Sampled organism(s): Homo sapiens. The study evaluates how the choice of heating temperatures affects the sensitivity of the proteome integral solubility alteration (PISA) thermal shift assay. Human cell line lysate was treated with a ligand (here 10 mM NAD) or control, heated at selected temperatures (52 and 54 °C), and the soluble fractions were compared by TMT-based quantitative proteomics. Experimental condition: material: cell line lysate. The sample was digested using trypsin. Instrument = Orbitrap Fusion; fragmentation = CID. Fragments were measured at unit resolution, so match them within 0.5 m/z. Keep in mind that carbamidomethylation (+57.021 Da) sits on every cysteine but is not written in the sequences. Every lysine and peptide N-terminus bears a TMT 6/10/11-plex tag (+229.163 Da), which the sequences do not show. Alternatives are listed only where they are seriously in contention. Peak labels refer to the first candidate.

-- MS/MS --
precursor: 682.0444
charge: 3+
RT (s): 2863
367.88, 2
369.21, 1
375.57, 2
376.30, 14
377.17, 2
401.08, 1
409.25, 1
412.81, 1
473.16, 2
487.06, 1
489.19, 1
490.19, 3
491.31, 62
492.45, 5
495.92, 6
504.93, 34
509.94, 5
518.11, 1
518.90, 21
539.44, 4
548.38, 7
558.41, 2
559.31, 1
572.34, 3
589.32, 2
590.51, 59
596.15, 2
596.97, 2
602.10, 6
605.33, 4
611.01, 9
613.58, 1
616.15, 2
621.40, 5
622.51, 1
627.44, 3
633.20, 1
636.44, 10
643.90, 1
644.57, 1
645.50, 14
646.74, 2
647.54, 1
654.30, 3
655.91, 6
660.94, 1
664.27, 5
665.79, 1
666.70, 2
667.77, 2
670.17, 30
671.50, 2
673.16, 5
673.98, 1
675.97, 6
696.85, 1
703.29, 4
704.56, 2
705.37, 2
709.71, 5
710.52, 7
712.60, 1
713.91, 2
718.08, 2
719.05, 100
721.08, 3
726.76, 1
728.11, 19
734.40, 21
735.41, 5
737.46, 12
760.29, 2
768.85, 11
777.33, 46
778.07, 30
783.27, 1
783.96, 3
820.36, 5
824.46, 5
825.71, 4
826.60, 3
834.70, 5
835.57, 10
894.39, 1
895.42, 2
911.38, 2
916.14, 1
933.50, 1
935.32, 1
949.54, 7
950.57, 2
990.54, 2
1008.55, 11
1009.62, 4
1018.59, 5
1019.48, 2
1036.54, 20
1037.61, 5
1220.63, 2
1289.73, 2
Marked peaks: 719.05: b11-18(2+), 491.31: y2, 590.51: y3, 777.33: b12(2+), 504.93: y7(2+), 518.90: b7(2+), 734.40: b4, 1036.54: b7, 728.11: b11(2+), 645.50: b10-18(2+), 376.30: y1, 737.46: y4, 1008.55: y7, 835.57: b5, 611.01: b9(2+), 949.54: b6, 548.38: y8(2+), 655.91: y10(2+), 1018.59: b7-18, 492.45: y2 M+1, 1037.61: b7 M+1, 824.46: y5, 621.40: b3, 735.41: b4 M+1, 1009.62: y7 M+1, 605.33: y9(2+), 572.34: y3-18, 490.19: b2-18, 911.38: y6, 950.57: b6 M+1, 1220.63: b9, 377.17: y1 M+1, 1019.48: b7-18 M+1, 622.51: b3 M+1
Peptide candidates:
1. MFLITNSPSSFVDK (confidence 0.99)
Modifications: only the fixed ones; Chemical formula: C88[13C]8H152N18[15N]2O26S; Theoretical neutral mass: 2043.1116 Da; Precursor error: -0.1 ppm; Bonds covered: 11 of 13; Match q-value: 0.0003; Stretches of unproven order: M1-L3